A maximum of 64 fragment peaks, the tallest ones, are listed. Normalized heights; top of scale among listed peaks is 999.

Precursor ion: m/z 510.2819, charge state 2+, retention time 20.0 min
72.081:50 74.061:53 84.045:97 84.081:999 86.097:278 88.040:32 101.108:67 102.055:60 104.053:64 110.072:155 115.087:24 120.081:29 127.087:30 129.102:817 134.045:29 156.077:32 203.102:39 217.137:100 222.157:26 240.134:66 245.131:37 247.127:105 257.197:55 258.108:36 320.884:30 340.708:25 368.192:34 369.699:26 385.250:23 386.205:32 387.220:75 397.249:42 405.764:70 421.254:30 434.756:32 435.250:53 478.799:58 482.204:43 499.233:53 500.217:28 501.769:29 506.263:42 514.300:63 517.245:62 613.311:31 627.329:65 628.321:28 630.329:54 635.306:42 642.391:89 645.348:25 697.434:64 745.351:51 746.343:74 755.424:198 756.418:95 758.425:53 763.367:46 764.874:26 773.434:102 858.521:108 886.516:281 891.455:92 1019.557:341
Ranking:
1. KKQEKMLD (firm, 99%)
PTMs: none
Calculated mass: 1018.5481 Da
Mass error: +1.1 ppm
Explained intensity: 61%
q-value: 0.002
Protein: Pleiotrophin (PTN, P21246)
Location: 161-168
Organism: Homo sapiens
Annotation:
84.045,immonium E-H2O
84.081,immonium K-NH3
86.097,immonium L/I
88.040,immonium D
101.108,a1
102.055,immonium E
104.053,immonium M
134.045,y1
247.127,y2
257.197,b2
368.192,int(KQE-H2O)
385.250,b3
386.205,int(KQE)
387.220,b6^2
434.756,b7-H2O^2
435.250,b7-NH3^2
501.769,parent-NH3^2
506.263,y4
514.300,b4
517.245,int(QEKM)
635.306,y5
642.391,b5
745.351,y6-H2O
746.343,y6-NH3
755.424,b6-H2O
763.367,y6
773.434,b6
858.521,a7
886.516,b7
891.455,y7
1019.557,parent

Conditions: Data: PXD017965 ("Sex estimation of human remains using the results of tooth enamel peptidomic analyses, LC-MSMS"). organism=Homo sapiens. Experimental condition: material: tooth enamel (archaeological remains). The peptides were not produced by a protease digestion step. The measurements were made on Q Exactive.